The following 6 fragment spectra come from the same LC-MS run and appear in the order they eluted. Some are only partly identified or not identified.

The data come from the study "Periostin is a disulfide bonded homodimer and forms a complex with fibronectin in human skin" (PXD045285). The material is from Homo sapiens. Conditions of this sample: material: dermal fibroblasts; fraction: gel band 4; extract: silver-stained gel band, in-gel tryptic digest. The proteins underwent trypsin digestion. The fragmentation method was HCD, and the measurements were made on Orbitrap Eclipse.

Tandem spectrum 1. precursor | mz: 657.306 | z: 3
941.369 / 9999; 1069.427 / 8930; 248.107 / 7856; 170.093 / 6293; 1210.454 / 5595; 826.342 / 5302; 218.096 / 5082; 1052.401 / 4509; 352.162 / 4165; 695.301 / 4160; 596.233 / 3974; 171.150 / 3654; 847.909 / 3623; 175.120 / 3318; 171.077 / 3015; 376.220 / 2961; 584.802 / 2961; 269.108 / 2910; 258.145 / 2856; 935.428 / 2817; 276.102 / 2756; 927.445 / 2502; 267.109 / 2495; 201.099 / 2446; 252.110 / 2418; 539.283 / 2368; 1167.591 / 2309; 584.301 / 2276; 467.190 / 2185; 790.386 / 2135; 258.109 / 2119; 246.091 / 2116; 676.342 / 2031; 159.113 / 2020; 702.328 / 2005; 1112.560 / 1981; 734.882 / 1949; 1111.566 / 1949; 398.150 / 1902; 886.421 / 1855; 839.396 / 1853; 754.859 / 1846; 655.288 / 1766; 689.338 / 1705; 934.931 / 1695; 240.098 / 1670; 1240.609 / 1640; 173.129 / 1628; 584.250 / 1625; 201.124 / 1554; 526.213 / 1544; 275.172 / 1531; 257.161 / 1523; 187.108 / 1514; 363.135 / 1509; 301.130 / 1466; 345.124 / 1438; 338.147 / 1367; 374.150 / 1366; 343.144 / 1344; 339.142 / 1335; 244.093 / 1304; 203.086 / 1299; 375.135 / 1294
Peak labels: 248.107 is a2 | 257.161 is y2-18 | 258.145 is y2-17 | 275.172 is y2 | 276.102 is b2 | 338.147 is int HEA | 345.124 is b3-18 | 363.135 is b3 | 376.220 is y3 | 398.150 is int MHE | 539.283 is y4 | 676.342 is y5 | 689.338 is y11^2+ | 754.859 is y12^2+ | 790.386 is y6 | 839.396 is y14-17^2+ | 847.909 is y14^2+ | 927.445 is y7 | 934.931 is y15^2+ | 935.428 is y15^2+ iso1 | 1111.566 is y9 | 1112.560 is y9 iso1 | 1240.609 is y10
Proposed sequence: TC[+71.0371]SVMHEALHNHYTQK
Reliability: high

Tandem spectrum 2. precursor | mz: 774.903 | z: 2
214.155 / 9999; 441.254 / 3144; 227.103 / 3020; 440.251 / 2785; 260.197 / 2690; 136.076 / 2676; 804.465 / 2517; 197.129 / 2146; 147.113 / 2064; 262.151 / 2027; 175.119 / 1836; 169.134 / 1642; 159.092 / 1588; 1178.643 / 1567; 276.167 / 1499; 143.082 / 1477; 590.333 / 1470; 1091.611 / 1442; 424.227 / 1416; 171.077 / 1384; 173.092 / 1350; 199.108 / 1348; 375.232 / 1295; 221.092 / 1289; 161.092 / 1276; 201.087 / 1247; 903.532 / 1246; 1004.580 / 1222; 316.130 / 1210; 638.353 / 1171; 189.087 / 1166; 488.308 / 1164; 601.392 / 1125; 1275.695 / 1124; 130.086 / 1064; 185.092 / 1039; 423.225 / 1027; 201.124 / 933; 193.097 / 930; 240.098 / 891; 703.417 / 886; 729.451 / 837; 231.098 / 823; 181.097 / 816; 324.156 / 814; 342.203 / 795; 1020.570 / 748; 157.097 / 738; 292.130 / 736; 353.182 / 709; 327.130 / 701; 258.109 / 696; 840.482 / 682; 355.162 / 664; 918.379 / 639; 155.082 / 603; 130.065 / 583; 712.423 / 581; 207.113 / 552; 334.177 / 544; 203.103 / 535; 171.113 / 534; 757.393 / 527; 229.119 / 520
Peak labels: 130.086 is y1-17 | 147.113 is y1 | 590.333 is y5 | 638.353 is y12^2+ | 703.417 is y6 | 804.465 is y7 | 903.532 is y8 | 1004.580 is y9 | 1091.611 is y10 | 1178.643 is y11 | 1275.695 is y12
Proposed sequence: GDTPSSTVTLGC[+71.0371]LVK
Reliability: high

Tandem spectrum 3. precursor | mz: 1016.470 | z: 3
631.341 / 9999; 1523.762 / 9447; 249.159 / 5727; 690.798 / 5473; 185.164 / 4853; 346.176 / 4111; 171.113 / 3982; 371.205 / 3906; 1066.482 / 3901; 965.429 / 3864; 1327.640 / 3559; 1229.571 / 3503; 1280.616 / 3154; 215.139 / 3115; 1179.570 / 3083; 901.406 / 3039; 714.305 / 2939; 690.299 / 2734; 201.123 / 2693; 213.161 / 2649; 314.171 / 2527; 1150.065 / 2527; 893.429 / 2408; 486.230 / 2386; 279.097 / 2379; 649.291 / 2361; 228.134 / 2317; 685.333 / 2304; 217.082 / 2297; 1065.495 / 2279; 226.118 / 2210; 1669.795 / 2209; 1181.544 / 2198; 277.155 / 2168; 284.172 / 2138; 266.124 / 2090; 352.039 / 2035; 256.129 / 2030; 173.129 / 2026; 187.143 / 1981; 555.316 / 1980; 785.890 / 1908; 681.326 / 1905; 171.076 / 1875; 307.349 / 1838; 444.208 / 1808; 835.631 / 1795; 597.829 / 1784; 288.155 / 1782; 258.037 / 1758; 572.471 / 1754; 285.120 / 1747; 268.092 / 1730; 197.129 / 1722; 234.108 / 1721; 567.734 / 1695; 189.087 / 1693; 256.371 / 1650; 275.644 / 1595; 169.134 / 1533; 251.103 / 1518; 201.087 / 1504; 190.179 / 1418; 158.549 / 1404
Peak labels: 171.113 is a2 | 284.172 is y2 | 371.205 is y3 | 486.230 is y4 | 649.291 is y5 | 714.305 is b7 | 965.429 is y8 | 1066.482 is y9 | 1179.570 is y10 | 1280.616 is y11
Proposed sequence: TPQNSADC[+71.0371]TYNLSSTLTLTSTQYN[+0.9840]SHK
Reliability: high

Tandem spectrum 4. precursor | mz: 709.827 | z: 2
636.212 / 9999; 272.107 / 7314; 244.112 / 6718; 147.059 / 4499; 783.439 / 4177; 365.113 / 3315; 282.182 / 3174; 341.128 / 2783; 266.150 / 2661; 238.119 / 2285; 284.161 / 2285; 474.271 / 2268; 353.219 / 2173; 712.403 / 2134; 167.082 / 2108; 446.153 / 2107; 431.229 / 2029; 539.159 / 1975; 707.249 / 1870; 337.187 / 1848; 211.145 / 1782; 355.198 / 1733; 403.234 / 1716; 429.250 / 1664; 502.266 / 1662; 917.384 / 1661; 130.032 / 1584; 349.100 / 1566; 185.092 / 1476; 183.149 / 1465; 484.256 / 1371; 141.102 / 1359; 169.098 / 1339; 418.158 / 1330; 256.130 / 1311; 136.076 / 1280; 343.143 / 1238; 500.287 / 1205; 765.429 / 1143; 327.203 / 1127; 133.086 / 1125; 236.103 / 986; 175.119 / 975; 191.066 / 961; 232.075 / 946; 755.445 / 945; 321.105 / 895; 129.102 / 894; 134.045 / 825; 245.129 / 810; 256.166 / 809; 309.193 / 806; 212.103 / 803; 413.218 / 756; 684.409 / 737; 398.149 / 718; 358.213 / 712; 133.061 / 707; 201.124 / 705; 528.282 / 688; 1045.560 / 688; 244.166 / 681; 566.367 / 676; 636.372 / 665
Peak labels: 134.045 is y1 | 141.102 is a2 | 169.098 is b2 | 191.066 is y2 | 238.119 is b3-18 | 256.130 is b3 | 266.150 is int PSV-18 | 282.182 is int PLA | 284.161 is int PSV | 327.203 is a4 | 337.187 is b4-18 | 343.143 is int APC[+71.0371] | 355.198 is b4 | 358.213 is int FPL | 365.113 is y3 | 429.250 is int FPLA | 431.229 is int PSVF | 446.153 is int PC[+71.0371]C[+71.0371] | 474.271 is a5 | 484.256 is b5-18 | 502.266 is b5 | 528.282 is int PSVFP | 539.159 is y4 | 636.212 is y5 | 684.409 is a7 | 707.249 is y6 | 712.403 is b7 | 755.445 is a8 | 765.429 is b8-18 | 783.439 is b8 | 917.384 is y8
Proposed sequence: APSVFPLAPC[+71.0371]C[+71.0371]GD
Reliability: high

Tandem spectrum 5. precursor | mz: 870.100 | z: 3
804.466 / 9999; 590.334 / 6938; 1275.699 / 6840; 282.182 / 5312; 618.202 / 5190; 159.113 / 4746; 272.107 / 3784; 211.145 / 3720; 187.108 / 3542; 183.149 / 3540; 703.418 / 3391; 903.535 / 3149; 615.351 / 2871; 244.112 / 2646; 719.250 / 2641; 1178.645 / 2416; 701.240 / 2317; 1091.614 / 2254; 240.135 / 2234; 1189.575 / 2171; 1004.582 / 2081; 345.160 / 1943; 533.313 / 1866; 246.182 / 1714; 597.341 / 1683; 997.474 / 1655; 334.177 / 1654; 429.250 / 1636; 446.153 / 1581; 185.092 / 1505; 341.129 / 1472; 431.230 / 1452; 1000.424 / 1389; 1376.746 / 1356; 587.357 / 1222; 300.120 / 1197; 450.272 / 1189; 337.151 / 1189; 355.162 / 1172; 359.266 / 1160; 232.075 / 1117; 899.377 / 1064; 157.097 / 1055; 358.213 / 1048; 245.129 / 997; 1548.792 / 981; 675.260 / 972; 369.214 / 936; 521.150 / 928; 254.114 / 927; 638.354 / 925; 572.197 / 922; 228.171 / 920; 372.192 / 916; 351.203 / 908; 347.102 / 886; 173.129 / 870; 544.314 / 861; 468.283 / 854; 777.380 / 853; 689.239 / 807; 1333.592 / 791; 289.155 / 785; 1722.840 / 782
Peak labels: 157.097 is int PS-28 | 159.113 is a2 | 183.149 is int PL-28 | 185.092 is int PS | 187.108 is b2 | 211.145 is int PL | 228.171 is y2-18 | 232.075 is int C[+71.0371]G | 244.112 is int PC[+71.0371]-28 | 245.129 is int FP | 246.182 is y2 | 272.107 is int PC[+71.0371] | 282.182 is int PLA | 334.177 is b3 | 345.160 is int LGC[+71.0371] | 347.102 is int C[+71.0371]GD | 358.213 is int FPL | 359.266 is y3 | 429.250 is int FPLA | 431.230 is b4 | 446.153 is int PC[+71.0371]C[+71.0371] | 521.150 is int C[+71.0371]C[+71.0371]GD | 533.313 is y4 | 544.314 is b5 | 587.357 is a6 | 590.334 is y5 | 597.341 is b6-18 | 615.351 is b6 | 618.202 is int PC[+71.0371]C[+71.0371]GD | 638.354 is y12^2+ | 703.418 is y6 | 719.250 is int PC[+71.0371]C[+71.0371]GDT | 804.466 is y7 | 903.535 is y8 | 997.474 is y18^2+ | 1004.582 is y9 | 1091.614 is y10 | 1178.645 is y11 | 1275.699 is y12 | 1333.592 is b12 | 1376.746 is y13 | 1548.792 is y15 | 1722.840 is y16
Proposed sequence: SVFPLAPC[+71.0371]C[+71.0371]GDTPSSTVTLGC[+71.0371]LVK
Reliability: high

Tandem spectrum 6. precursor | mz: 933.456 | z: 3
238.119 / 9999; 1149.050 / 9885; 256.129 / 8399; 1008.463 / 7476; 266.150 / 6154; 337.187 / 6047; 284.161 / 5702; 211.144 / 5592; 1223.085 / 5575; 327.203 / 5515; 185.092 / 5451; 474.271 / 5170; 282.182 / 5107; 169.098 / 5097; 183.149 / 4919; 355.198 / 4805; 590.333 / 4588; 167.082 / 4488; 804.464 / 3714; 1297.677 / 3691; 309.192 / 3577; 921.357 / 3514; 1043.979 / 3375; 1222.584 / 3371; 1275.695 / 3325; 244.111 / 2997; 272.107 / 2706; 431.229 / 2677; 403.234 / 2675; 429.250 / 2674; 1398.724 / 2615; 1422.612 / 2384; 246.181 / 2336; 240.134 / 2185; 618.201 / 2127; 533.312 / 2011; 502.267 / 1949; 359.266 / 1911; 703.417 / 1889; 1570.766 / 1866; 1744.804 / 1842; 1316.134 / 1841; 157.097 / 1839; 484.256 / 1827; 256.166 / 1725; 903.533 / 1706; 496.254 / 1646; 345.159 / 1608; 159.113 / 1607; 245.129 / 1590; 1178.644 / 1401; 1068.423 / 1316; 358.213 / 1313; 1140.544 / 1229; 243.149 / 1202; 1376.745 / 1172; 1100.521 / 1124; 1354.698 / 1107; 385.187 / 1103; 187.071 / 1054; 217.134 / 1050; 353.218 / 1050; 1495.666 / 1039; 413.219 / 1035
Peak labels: 157.097 is int PS-28 | 167.082 is int PS-18 | 169.098 is b2 | 183.149 is int PL-28 | 185.092 is int PS | 211.144 is int PL | 217.134 is int FP-28 | 238.119 is b3-18 | 244.111 is int PC[+71.0371]-28 | 245.129 is int FP | 246.181 is y2 | 256.129 is b3 | 266.150 is int PSV-18 | 272.107 is int PC[+71.0371] | 282.182 is int PLA | 284.161 is int PSV | 327.203 is a4 | 337.187 is b4-18 | 345.159 is int LGC[+71.0371] | 355.198 is b4 | 358.213 is int FPL | 359.266 is y3 | 429.250 is int FPLA | 431.229 is int PSVF | 474.271 is a5 | 484.256 is b5-18 | 502.267 is b5 | 533.312 is y4 | 590.333 is y5 | 703.417 is y6 | 804.464 is y7 | 903.533 is y8 | 1008.463 is y18^2+ | 1043.979 is y19^2+ | 1100.521 is y20^2+ | 1140.544 is y21-17^2+ | 1149.050 is y21^2+ | 1178.644 is y11 | 1222.584 is y22^2+ | 1223.085 is y22^2+ iso1 | 1275.695 is y12 | 1376.745 is y13 | 1422.612 is b13 | 1570.766 is y15
Proposed sequence: APSVFPLAPC(pam)C(pam)GDTPSSTVTLGC(pam)LVK with a sodium ion in place of a proton (+21.982 Da); the site is not settled
Reliability: low